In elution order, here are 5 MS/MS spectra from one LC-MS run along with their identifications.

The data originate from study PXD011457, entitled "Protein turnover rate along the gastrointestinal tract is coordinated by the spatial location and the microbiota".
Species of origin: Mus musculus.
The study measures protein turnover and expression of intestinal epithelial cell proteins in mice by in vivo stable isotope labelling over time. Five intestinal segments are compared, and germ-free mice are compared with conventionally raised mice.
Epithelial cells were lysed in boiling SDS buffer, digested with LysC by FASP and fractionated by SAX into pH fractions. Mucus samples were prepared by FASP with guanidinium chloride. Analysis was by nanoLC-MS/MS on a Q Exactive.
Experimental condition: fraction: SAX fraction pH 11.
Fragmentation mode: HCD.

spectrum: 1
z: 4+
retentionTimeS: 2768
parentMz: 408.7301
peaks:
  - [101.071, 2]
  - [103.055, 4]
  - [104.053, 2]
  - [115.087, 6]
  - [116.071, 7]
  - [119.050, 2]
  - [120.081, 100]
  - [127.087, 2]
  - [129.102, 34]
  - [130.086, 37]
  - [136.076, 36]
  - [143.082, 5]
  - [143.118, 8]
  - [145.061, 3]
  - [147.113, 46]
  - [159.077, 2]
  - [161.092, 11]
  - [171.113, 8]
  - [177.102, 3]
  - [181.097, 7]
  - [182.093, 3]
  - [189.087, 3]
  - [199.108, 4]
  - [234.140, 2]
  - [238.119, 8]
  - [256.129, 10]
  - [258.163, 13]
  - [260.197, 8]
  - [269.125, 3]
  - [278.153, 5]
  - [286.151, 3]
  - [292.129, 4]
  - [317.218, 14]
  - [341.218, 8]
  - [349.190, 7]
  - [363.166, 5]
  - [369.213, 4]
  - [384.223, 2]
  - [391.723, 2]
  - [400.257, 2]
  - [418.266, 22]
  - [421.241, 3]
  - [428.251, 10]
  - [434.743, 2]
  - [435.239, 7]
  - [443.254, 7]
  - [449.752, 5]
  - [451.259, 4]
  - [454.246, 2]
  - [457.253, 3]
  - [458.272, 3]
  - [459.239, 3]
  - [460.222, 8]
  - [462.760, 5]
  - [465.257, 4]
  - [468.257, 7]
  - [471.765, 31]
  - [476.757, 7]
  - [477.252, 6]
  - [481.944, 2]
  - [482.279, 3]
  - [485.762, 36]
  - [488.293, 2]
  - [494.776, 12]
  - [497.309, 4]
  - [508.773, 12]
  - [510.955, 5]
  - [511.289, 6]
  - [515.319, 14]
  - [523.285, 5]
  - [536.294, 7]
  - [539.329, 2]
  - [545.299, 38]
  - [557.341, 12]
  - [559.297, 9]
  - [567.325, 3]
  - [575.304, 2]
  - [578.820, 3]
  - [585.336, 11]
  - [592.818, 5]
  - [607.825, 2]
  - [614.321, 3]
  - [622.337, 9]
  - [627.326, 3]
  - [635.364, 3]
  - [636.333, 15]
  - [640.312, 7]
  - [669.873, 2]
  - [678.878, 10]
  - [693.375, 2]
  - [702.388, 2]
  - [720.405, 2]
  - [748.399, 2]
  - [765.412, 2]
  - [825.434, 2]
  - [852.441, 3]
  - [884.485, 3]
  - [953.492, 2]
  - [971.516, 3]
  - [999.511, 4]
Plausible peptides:
#1 TSGLRGRGGAGFPTGLK: 0.99
Theoretical neutral mass: 1630.8903 Da
Bonds covered: 9 of 16
Residues the ladder does not order: G3-A10
Annotation:
| m/z | ion |
|---|---|
| 120.081 | immonium F |
| 147.113 | y1 |
| 130.086 | y1-NH3 |
| 485.762 | b11²⁺ |
| 129.102 | y1-H2O |
| 418.266 | y4 |
| 515.319 | y5 |
| 317.218 | y3 |
| 258.163 | y5²⁺ |
| 161.092 | a2 |
| 256.129 | int PTG |
| 559.297 | b12²⁺ |
| 171.113 | int GL |
| 260.197 | y2 |
| 238.119 | int PTG-H2O |
| 143.118 | int GL-CO |
| 476.757 | b11-H2O²⁺ |
| 181.097 | int PT-H2O |
| 477.252 | b11-NH3²⁺ |
| 511.289 | y16³⁺ isotope |
| 510.955 | y16³⁺ |
| 199.108 | int PT |
| 369.213 | int PTGL |
| 497.309 | y5-H2O |
| 189.087 | b2 |
| 482.279 | y15³⁺ isotope |
| 145.061 | int SG |
| 457.253 | b10²⁺ |
| 481.944 | y15³⁺ |
| 159.077 | int TG |
| 607.825 | b13²⁺ |
| 953.492 | b11-NH3 |
| 825.434 | b9-NH3 |
| 400.257 | y4-H2O |
| 702.388 | y7-NH3 |

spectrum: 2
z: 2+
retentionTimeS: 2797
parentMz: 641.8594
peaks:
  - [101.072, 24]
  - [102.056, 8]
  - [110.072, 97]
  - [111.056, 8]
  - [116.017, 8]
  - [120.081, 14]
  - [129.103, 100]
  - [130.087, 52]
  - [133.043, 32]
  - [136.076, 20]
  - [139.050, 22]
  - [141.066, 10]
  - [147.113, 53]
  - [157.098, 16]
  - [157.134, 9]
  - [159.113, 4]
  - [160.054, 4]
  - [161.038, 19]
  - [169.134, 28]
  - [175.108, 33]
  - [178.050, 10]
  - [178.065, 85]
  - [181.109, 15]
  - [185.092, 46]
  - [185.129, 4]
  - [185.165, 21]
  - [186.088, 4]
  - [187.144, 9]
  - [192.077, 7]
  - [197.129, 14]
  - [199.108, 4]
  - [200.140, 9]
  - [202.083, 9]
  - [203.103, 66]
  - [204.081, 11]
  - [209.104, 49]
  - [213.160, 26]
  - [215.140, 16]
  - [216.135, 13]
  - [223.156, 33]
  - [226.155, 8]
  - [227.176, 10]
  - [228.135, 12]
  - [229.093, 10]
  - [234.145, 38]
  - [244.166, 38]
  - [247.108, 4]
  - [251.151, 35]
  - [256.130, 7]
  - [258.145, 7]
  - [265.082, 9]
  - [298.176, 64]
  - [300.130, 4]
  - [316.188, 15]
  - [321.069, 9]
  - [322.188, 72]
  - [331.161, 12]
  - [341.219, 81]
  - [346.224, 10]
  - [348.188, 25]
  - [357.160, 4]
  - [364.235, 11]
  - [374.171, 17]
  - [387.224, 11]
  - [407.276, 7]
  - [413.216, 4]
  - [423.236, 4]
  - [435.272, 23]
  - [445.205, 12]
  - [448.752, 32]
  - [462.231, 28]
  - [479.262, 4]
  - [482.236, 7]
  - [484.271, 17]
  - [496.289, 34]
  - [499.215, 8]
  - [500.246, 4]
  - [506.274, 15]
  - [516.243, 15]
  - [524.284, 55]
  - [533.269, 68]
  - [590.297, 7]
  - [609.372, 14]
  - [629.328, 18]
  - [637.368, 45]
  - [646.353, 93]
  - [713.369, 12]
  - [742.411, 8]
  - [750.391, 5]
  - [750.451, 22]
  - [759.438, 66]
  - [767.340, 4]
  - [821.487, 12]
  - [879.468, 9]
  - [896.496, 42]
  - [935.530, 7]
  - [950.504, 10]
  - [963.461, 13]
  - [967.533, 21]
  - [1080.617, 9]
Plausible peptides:
#1 TTLAHIIANNSK: 0.99
Theoretical neutral mass: 1281.7041 Da
Bonds covered: 10 of 11
Residues the ladder does not order: none
Annotation:
| m/z | ion |
|---|---|
| 129.103 | y1-H2O |
| 110.072 | immonium H |
| 646.353 | y6 |
| 322.188 | int LAH |
| 533.269 | y5 |
| 759.438 | y7 |
| 203.103 | b2 |
| 298.176 | b3-H2O |
| 524.284 | b5 |
| 147.113 | y1 |
| 130.087 | y1-NH3 |
| 209.104 | int AH |
| 185.092 | b2-H2O |
| 637.368 | b6 |
| 896.496 | y8 |
| 234.145 | y2 |
| 251.151 | int HI |
| 496.289 | a5 |
| 223.156 | int HI-CO |
| 175.108 | a2 |
| 448.752 | y8²⁺ |
| 462.231 | y4 |
| 348.188 | y3 |
| 435.272 | int LAHI |
| 750.451 | b7 |
| 967.533 | y9 |
| 629.328 | y6-NH3 |
| 484.271 | y9²⁺ |
| 215.140 | int TL |
| 181.109 | int AH-CO |
| 516.243 | y5-NH3 |
| 506.274 | b5-H2O |
| 316.188 | b3 |
| 609.372 | a6 |
| 197.129 | int TL-H2O |
| 216.135 | y2-H2O |
| 821.487 | b8 |
| 331.161 | y3-NH3 |
| 445.205 | y4-NH3 |
| 364.235 | int HII |
| 387.224 | b4 |
| 227.176 | int II |
| 229.093 | int NN |
| 950.504 | y9-NH3 |
| 202.083 | int NS |
| 157.134 | int LA-CO |
| 1080.617 | y10 |
| 879.468 | y8-NH3 |
| 187.144 | int TL-CO |
| 742.411 | y7-NH3 |
| 935.530 | b9 |
| 185.129 | int LA |
| 186.088 | int AN |
| 300.130 | int ANN |
| 413.216 | int IANN |
| 423.236 | int TLAH |

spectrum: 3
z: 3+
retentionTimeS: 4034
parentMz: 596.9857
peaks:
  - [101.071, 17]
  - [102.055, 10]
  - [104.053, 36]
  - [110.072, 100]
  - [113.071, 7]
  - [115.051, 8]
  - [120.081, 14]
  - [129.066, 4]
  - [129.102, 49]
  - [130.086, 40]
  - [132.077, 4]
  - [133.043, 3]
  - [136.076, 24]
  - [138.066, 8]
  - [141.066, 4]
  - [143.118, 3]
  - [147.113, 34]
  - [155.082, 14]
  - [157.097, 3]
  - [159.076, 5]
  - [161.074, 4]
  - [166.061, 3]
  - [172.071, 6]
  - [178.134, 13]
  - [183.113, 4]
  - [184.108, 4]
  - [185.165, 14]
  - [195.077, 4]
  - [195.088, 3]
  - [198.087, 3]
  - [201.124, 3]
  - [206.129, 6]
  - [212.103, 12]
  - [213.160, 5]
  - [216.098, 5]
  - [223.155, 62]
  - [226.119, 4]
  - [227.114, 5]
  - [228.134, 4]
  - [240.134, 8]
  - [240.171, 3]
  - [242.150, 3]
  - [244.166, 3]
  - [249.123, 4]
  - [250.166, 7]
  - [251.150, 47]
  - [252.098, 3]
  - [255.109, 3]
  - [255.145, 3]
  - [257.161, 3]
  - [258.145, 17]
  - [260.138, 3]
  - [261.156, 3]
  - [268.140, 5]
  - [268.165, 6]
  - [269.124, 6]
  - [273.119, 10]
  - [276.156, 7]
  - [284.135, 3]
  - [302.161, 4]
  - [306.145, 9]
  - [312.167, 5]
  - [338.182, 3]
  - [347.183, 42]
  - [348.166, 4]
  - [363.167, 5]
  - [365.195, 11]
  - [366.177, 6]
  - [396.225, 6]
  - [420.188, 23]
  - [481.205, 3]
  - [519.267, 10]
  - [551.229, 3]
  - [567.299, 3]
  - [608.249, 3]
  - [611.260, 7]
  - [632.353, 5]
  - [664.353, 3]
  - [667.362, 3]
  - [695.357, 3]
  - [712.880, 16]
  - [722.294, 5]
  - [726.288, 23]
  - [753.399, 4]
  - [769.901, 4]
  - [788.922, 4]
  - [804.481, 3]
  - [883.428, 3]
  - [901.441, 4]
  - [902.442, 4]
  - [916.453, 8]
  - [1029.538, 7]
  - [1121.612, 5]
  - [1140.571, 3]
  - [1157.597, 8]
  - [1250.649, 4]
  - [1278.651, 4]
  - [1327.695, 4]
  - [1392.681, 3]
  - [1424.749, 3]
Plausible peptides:
#1 HLNPGLQLYRASYEK: 0.99
Theoretical neutral mass: 1787.9319 Da
Bonds covered: 9 of 14
Residues the ladder does not order: H1-L2, Y9-Y13
Annotation:
| m/z | ion |
|---|---|
| 110.072 | immonium H |
| 223.155 | a2 |
| 129.102 | y1-H2O |
| 251.150 | b2 |
| 347.183 | b3-H2O |
| 130.086 | y1-NH3 |
| 147.113 | y1 |
| 136.076 | immonium Y |
| 101.071 | immonium Q |
| 258.145 | y2-H2O |
| 712.880 | y12²⁺ |
| 155.082 | int PG |
| 212.103 | int NP |
| 365.195 | b3 |
| 519.267 | b5 |
| 102.055 | immonium E |
| 916.453 | y7 |
| 1157.597 | y9 |
| 276.156 | y2 |
| 1029.538 | y8 |
| 269.124 | int NPG |
| 268.165 | int PGL |
| 396.225 | int PGLQ |
| 632.353 | b6 |
| 159.076 | int AS |
| 228.134 | int LN |
| 184.108 | int NP-CO |
| 348.166 | b3-NH3 |
| 1327.695 | y11 |
| 769.901 | y13²⁺ |
| 141.066 | int AS-H2O |
| 260.138 | b5²⁺ |
| 664.353 | y11²⁺ |
| 1424.749 | y12 |
| 242.150 | int LQ |
| 1140.571 | y9-NH3 |

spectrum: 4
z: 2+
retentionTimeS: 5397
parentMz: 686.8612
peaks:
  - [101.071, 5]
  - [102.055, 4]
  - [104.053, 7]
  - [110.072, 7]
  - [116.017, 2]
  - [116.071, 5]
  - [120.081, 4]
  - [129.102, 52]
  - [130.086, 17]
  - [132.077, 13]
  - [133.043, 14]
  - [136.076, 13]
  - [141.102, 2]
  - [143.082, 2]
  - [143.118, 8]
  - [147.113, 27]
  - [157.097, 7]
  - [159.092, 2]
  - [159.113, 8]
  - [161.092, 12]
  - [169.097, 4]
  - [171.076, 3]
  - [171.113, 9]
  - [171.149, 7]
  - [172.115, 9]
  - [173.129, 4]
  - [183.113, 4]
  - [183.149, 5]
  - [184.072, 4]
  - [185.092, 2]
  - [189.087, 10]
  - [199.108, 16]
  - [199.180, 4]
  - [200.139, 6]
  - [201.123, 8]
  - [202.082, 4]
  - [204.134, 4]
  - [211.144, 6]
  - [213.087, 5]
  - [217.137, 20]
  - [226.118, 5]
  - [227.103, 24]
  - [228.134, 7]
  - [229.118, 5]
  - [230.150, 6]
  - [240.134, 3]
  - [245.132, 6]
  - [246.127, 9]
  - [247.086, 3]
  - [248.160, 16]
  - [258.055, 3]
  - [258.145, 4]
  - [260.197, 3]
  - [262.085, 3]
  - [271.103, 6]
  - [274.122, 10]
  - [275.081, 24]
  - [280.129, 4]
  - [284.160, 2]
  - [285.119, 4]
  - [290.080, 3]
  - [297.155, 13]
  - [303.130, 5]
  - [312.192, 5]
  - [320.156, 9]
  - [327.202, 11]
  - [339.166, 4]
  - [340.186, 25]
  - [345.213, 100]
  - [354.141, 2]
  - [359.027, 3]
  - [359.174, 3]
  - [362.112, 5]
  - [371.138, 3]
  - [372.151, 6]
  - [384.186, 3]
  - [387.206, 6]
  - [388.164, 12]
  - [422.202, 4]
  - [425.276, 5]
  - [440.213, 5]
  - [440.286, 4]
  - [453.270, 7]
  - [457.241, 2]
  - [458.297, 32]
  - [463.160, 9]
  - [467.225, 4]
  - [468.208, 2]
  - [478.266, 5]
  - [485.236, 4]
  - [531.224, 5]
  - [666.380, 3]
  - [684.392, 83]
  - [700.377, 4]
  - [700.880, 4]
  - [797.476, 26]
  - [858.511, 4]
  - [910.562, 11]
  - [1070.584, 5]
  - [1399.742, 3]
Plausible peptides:
#1 TSNC(cam)LLPELPTK: 0.99
Theoretical neutral mass: 1371.7068 Da
Bonds covered: 9 of 11
Residues the ladder does not order: T1-S2, P7-E8
Annotation:
| m/z | ion |
|---|---|
| 345.213 | y3 |
| 684.392 | y6 |
| 129.102 | y1-H2O |
| 458.297 | y4 |
| 147.113 | y1 |
| 797.476 | y7 |
| 340.186 | int LPE |
| 227.103 | int PE |
| 275.081 | int NC(cam) |
| 130.086 | y1-NH3 |
| 248.160 | y2 |
| 199.108 | int PT |
| 133.043 | immonium C(cam) |
| 161.092 | a2 |
| 388.164 | int NC(cam)L |
| 910.562 | y8 |
| 327.202 | y3-H2O |
| 274.122 | int C(cam)L |
| 189.087 | b2 |
| 246.127 | int C(cam)L-CO |
| 463.160 | b4 |
| 171.113 | int PT-CO |
| 453.270 | int LLPE |
| 387.206 | int C(cam)LL |
| 230.150 | y2-H2O |
| 211.144 | int LP |
| 303.130 | b3 |
| 1070.584 | y9 |
| 312.192 | int LPT |
| 362.112 | int SNC(cam) |
| 183.149 | int LP-CO |
| 102.055 | immonium E |
| 184.072 | int SN-H2O |
| 440.286 | y4-H2O |
| 202.082 | int SN |
| 285.119 | b3-H2O |
| 666.380 | y6-H2O |
| 247.086 | int NC(cam)-CO |
| 171.076 | b2-H2O |

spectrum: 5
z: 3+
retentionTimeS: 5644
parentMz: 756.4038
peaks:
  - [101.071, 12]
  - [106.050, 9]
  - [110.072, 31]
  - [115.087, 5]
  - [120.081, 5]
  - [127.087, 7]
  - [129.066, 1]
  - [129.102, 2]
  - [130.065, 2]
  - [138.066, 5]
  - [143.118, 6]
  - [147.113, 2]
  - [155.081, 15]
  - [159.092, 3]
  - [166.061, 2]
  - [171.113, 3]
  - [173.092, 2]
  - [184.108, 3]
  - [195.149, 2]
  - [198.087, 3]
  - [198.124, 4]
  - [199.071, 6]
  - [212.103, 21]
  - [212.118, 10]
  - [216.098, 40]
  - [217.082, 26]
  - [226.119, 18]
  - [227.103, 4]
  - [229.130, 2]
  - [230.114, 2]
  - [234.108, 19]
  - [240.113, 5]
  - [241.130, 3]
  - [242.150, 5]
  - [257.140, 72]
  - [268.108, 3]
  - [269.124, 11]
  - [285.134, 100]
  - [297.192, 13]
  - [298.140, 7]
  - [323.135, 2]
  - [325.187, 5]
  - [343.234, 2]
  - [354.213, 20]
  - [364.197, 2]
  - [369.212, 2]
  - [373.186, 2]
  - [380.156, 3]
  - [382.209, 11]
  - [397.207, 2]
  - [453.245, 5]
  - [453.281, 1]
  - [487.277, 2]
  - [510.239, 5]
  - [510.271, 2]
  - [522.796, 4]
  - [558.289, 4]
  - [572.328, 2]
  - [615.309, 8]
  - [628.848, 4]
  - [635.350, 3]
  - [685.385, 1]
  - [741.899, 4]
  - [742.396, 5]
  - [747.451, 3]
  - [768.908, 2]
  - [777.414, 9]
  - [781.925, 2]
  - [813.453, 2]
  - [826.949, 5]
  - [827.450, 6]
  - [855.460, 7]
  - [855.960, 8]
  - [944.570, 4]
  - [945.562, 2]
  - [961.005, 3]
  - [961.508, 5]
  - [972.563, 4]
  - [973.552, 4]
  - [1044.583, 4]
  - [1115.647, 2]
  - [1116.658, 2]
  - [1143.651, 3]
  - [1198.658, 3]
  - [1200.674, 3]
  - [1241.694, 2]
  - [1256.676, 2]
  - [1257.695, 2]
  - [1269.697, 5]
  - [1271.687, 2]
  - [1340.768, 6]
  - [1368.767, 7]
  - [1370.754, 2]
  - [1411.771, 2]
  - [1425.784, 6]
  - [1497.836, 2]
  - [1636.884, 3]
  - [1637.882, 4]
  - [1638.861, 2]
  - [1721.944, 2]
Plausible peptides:
#1 HFPQPPPRLSVPEAVGPGGIQS: 0.90
Theoretical neutral mass: 2266.1859 Da
Bonds covered: 9 of 21
Residues the ladder does not order: H1-F2, P3-V11, P12-E13, P17-G19
Annotation:
| m/z | ion |
|---|---|
| 285.134 | b2 |
| 257.140 | a2 |
| 216.098 | y2-H2O |
| 110.072 | immonium H |
| 217.082 | y2-NH3 |
| 212.103 | int GPG |
| 234.108 | y2 |
| 226.119 | int PQ |
| 155.081 | int GP |
| 101.071 | immonium Q |
| 269.124 | int GPGG |
| 777.414 | b14²⁺ |
| 106.050 | y1 |
| 615.309 | y7 |
| 855.960 | b16²⁺ isotope |
| 298.140 | int PEA |
| 127.087 | int GP-CO |
| 855.460 | b16²⁺ |
| 143.118 | int AV-CO |
| 827.450 | b15²⁺ isotope |
| 325.187 | int AVGP |
| 961.508 | b19²⁺ isotope |
| 826.949 | b15²⁺ |
| 242.150 | int IQ |
| 742.396 | b13²⁺ isotope |
| 120.081 | immonium F |
| 453.245 | int PGGIQ |
| 558.289 | y6 |
| 628.848 | b11²⁺ |
| 198.124 | int PQ-CO |
| 227.103 | int PE |
| 741.899 | b13²⁺ |
| 961.005 | b19²⁺ |
| 171.113 | int AV |
| 373.186 | int FPQ |
| 397.207 | int VPEA |
| 768.908 | b14-NH3²⁺ |